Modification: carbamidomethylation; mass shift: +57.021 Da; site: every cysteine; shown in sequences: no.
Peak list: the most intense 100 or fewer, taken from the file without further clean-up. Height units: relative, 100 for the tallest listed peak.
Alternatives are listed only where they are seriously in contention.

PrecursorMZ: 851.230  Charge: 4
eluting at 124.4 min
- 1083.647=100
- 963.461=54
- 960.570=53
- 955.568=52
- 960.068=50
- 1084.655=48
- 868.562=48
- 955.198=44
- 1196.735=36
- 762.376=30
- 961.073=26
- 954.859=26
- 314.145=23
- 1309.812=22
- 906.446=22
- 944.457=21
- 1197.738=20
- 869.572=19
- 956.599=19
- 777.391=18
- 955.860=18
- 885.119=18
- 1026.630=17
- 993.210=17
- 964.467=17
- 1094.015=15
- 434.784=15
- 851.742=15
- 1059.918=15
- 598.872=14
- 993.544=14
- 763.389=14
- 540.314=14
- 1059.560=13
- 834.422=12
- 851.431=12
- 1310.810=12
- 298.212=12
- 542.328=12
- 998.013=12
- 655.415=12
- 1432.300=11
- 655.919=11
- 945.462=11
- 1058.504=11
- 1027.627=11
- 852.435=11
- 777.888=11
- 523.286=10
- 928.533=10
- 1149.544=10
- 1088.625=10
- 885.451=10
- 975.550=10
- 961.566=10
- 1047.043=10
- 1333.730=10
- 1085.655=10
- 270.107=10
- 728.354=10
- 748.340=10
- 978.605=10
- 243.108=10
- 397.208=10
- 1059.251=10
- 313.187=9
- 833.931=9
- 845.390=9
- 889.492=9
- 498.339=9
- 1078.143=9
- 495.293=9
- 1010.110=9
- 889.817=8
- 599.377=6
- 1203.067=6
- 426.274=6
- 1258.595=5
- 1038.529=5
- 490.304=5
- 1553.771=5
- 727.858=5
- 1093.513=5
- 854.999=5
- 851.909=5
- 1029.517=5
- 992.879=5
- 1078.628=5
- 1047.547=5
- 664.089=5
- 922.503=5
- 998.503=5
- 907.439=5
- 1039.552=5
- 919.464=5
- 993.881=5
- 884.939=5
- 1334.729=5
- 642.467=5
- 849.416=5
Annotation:
642.47 y5
868.56 y7
434.78 y7 2+
1026.63 y9
1083.65 y10
542.33 y10 2+
1196.74 y11
598.87 y11 2+
1309.81 y12
655.42 y12 2+
855.00 y17 2+
960.07 y19 2+
1078.14 y21 2+
1333.73 y25 2+
889.49 y25 3+
954.86 y27 3+
992.88 y28 3+
1059.25 y30 3+
298.21 b3
426.27 b4
540.31 b5
1047.04 b20 2+
523.29 b5-NH3
1038.53 b20-NH3 2+
243.11 int(QN)
313.19 int(IAQ)
314.15 int(AQN)
397.21 int(PLAD)
599.38 y11 2+ iso1
655.92 y12 2+ iso1
869.57 y7 iso1
955.20 y27 3+ iso1
960.57 y19 2+ iso1
961.07 y19 2+ iso2
961.57 y19 2+ iso3
993.21 y28 3+ iso1
993.54 y28 3+ iso2
993.88 y28 3+ iso3
1027.63 y9 iso1
1047.55 b20 2+ iso1
1084.66 y10 iso1
1085.66 y10 iso2
1197.74 y11 iso1
1310.81 y12 iso1
First choice: LIAQNPVSYNFHVPLADGGVLLGASPELLLRK (confidence 99%)
PTMs: none
Explained intensity: 55%
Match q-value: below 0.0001

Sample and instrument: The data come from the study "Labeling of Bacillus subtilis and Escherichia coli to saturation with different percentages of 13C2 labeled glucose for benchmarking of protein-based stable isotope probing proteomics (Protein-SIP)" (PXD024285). Species in the dataset: Escherichia coli and Bacillus subtilis subsp. subtilis 6051-HGW. Recorded for this sample: strain: K12; material: cells; medium: M9 minimal medium with glucose; treatment: glucose-2-13C labeling; dose: 0% 13C2 glucose (natural abundance). The enzyme used for digestion was trypsin. The instrument in this experiment was Q Exactive Plus; ions were fragmented by HCD.